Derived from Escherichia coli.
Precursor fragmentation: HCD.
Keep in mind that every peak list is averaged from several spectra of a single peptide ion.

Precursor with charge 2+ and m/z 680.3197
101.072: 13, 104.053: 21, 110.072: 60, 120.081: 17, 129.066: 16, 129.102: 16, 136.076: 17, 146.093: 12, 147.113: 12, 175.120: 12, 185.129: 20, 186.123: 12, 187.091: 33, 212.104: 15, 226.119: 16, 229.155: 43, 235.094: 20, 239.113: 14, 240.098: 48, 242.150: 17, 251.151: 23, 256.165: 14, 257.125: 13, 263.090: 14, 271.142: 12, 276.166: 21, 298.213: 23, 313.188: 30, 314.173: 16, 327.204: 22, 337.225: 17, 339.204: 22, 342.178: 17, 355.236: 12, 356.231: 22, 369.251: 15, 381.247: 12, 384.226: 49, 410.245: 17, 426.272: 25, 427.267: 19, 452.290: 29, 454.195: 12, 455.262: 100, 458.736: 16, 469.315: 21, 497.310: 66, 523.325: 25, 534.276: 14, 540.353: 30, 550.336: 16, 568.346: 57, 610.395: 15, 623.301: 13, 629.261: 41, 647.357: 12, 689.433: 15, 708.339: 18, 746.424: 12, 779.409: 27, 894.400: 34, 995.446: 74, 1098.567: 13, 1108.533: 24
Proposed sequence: NHLTGEAMTETR (confidence 99%)
Monoisotopic mass: 1358.6249 Da | Share of listed intensity explained: 18% | Order taken from the database: G5-E6, A7-E10
Identified fragments:
  995.45 y9
  110.07 H immonium
  894.40 y8
  1108.53 y10
  104.05 M immonium
  276.17 y2
  708.34 y6
  623.30 y11²⁺
  175.12 y1